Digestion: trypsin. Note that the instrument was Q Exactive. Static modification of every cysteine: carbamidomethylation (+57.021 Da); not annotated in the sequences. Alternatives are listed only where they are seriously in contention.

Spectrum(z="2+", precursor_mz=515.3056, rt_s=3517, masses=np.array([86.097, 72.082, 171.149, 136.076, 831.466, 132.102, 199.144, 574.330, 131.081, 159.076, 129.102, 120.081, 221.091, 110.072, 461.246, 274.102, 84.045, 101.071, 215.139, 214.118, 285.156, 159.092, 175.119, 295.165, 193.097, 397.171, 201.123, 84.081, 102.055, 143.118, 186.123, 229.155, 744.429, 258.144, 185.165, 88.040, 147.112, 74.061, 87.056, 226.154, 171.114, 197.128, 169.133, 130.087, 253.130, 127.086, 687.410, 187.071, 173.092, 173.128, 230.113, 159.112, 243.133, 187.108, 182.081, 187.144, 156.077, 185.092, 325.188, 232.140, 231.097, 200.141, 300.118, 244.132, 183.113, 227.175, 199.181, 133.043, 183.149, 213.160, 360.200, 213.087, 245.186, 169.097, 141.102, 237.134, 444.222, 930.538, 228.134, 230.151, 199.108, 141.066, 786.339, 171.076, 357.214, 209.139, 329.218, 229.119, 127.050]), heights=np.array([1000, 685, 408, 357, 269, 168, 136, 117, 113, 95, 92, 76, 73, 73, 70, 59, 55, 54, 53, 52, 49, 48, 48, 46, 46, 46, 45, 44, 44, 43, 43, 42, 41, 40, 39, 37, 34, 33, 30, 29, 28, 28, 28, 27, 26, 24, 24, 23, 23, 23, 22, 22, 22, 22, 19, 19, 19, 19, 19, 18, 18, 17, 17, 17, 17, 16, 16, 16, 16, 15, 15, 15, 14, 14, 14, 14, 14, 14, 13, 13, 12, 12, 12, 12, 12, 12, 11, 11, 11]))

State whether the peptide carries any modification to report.
No reportable modification.

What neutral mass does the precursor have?
It comes to 1028.597 Da, via (m/z − 1.00728) × 2.

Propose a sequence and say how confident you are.
VVSGILTQGR (99%)

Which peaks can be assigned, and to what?
175.119 (y1) | 232.140 (y2) | 360.200 (y3) | 461.246 (y4) | 574.330 (y5) | 687.410 (y6) | 744.429 (y7) | 831.466 (y8) | 930.538 (y9) | 199.144 (b2) | 444.222 (y4-NH3) | 325.188 (b4-H2O) | 171.149 (a2) | 143.118 (internal-GI-CO) | 159.112 (internal-VS-CO) | 169.097 (internal-VS-H2O) | 171.114 (internal-GI) | 187.108 (internal-VS) | 187.144 (internal-LT-CO) | 197.128 (internal-LT-H2O) | 199.181 (internal-IL-CO) | 215.139 (internal-LT) | 227.175 (internal-IL) | 230.113 (internal-TQ) | 258.144 (internal-SGI) | 357.214 (internal-VSGI) | 72.082 (imm(V)) | 74.061 (imm(T)) | 84.045 (imm(Q-NH3)) | 86.097 (imm(L/I)) | 101.071 (imm(Q))

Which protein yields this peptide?
Retinoschisin 1a (rs1a, Q6DH01), residues 138 to 147.

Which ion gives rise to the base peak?
It is imm(L/I) at m/z 86.097: the immonium ion of leucine or isoleucine.